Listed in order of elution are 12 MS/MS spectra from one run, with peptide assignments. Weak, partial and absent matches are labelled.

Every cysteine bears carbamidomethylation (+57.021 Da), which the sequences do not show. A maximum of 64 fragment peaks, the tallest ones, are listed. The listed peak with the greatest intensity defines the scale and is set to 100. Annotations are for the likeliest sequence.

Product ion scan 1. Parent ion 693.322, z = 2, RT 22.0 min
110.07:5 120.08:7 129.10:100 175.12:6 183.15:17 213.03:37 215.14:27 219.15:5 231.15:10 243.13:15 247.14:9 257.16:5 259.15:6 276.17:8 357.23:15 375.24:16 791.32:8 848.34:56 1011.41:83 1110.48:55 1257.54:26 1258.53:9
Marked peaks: no assignments
Top candidate: none found

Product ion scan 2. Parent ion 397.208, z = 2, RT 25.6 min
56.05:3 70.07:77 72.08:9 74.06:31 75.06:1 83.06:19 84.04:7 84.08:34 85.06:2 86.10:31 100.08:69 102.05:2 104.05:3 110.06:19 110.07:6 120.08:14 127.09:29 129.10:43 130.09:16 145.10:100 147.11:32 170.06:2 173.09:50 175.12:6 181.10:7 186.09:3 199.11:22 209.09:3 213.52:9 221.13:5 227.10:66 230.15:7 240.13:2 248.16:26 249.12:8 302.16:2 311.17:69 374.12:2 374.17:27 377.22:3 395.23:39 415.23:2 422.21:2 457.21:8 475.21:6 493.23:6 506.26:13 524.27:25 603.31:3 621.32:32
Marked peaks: 145.10 = a2, 70.07 = imm. P, 311.17 = y5^2, 227.10 = PE internal, 173.09 = b2, 129.10 = y1-H2O, 395.23 = y3, 84.08 = imm. K-NH3, 621.32 = y5, 147.11 = y1, 74.06 = imm. T, 374.17 = PEF internal, 248.16 = y2, 524.27 = y4, 199.11 = TP internal, 130.09 = y1-NH3, 120.08 = imm. F, 506.26 = y4-H2O, 249.12 = FT internal, 181.10 = TP-H2O internal, 230.15 = y2-H2O, 84.04 = imm. E-H2O, 221.13 = FT-CO internal, 603.31 = y5-H2O, 377.22 = y3-H2O, 209.09 = PE-H2O internal, 302.16 = y5-H2O^2, 102.05 = imm. E
Top candidate: ATPEFTK (90%)
PTMs: none
Intensity explained: 76%
Cleavages seen: 5 of 6
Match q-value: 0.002

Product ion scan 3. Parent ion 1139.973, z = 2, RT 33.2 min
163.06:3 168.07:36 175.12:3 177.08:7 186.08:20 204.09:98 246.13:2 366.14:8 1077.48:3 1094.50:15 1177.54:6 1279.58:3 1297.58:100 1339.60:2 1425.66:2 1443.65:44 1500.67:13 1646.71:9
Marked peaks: no assignments
Top candidate: unknown

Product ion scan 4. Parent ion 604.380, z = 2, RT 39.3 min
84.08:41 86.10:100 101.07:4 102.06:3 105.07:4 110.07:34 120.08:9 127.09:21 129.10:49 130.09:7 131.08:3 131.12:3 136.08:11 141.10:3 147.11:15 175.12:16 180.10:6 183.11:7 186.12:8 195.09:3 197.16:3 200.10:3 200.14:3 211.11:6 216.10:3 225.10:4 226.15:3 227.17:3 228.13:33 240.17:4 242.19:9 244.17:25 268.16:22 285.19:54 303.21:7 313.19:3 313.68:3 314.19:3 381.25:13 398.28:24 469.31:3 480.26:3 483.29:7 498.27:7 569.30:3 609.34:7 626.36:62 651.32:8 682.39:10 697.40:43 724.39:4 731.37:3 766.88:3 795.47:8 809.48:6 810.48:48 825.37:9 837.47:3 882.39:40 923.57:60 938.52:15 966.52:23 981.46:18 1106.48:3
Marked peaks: no assignments
Top candidate: no confident match

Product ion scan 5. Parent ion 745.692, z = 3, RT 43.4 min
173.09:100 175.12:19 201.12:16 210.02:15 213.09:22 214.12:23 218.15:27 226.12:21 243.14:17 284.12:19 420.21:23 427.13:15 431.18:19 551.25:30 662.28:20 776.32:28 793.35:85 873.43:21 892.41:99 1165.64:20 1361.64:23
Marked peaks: no assignments
Top candidate: unidentified

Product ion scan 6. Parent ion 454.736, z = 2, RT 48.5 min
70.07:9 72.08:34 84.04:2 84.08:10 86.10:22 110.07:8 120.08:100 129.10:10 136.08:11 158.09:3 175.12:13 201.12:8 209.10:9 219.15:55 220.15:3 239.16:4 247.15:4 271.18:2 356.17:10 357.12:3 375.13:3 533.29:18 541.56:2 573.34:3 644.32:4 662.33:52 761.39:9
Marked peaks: 120.08 = imm. F, 219.15 = a2, 662.33 = y5, 72.08 = imm. V, 86.10 = imm. L/I, 533.29 = y4, 175.12 = y1, 761.39 = y6, 247.15 = b2, 644.32 = y5-H2O, 375.13 = ENM internal, 158.09 = y1-NH3, 357.12 = ENM-H2O internal, 271.18 = y2-NH3, 84.04 = imm. E-H2O
Top candidate: FVENMLR (85%)
PTMs: none
Intensity explained: 79%
Cleavages seen: 4 of 6
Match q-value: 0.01

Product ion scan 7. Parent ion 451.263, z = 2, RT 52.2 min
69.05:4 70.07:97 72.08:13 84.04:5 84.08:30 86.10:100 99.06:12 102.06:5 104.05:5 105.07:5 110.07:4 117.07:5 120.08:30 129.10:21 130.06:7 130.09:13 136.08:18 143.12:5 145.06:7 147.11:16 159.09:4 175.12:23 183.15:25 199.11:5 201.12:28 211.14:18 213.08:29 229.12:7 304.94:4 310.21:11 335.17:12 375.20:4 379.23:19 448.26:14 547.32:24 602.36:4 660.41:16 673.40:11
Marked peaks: 86.10 = imm. L/I, 70.07 = imm. P, 84.08 = imm. K-NH3, 183.15 = PL-CO internal, 547.32 = y5, 129.10 = y1-H2O, 379.23 = y7^2, 211.14 = PL internal, 147.11 = y1, 660.41 = y6, 448.26 = y4, 72.08 = imm. V, 130.09 = y1-NH3, 335.17 = y3, 310.21 = PLV internal, 145.06 = b2, 117.07 = a2, 104.05 = imm. M
Top candidate: GSPLVIGMK (95%)
PTMs: none
Intensity explained: 67%
Cleavages seen: 6 of 8
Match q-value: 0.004

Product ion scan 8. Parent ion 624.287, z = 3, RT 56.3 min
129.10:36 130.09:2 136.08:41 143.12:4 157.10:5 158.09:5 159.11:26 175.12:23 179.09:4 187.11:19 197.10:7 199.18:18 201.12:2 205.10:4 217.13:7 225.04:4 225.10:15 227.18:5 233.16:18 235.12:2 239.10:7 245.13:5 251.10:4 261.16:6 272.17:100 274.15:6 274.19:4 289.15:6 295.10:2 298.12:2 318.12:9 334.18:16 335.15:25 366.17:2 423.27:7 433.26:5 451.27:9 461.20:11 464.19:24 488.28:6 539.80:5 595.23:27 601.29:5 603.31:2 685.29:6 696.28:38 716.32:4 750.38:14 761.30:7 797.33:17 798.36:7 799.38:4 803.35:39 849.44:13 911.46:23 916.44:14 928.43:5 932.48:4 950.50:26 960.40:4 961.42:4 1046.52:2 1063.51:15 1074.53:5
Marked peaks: no assignments
Top candidate: no reliable match

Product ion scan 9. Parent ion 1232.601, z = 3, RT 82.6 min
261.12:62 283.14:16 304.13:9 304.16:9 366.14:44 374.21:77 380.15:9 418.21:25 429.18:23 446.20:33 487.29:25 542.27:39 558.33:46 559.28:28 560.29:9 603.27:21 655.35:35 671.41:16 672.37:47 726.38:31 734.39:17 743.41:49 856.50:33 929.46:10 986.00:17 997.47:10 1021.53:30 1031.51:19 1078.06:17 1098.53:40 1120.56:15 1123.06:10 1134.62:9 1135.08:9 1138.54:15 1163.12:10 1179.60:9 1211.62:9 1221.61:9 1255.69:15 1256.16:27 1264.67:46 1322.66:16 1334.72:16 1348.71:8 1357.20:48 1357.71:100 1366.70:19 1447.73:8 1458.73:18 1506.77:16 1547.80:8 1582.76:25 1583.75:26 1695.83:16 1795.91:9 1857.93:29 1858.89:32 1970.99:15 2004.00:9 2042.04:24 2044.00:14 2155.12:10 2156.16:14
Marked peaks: no assignments
Top candidate: unassigned

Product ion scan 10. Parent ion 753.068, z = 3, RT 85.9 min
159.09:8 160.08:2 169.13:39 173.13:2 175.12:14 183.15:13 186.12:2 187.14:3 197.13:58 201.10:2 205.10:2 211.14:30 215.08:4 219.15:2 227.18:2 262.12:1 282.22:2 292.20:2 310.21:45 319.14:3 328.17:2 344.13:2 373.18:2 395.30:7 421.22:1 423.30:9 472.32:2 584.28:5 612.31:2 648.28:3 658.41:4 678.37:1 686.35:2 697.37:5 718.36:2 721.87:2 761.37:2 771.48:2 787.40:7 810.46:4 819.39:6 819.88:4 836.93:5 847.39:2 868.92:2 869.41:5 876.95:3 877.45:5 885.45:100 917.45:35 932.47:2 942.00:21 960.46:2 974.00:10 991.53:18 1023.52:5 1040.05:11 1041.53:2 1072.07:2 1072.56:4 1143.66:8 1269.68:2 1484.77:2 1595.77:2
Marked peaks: no assignments
Top candidate: unidentified

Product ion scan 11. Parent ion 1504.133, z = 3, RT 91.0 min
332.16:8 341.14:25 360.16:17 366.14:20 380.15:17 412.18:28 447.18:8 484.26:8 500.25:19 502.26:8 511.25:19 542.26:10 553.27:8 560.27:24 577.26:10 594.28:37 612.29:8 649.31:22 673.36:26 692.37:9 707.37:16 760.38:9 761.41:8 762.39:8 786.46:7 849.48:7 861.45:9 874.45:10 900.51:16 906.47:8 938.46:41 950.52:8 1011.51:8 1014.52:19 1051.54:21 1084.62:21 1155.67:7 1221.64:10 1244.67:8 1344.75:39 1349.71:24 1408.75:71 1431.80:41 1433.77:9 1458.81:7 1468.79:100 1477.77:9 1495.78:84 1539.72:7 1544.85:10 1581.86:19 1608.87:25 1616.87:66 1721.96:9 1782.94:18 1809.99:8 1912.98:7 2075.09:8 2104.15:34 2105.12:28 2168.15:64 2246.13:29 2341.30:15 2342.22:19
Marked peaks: no assignments
Top candidate: none found

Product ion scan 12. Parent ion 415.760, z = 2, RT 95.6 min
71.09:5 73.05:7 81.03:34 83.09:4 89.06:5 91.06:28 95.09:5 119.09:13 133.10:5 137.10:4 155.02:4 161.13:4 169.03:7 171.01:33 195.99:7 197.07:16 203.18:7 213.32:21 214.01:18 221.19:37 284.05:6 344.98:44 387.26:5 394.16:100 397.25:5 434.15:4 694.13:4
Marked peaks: no assignments
Top candidate: not identified

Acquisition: Biological source: Dreissena polymorpha. The enzyme used for digestion was trypsin. The instrument was Q Exactive HF.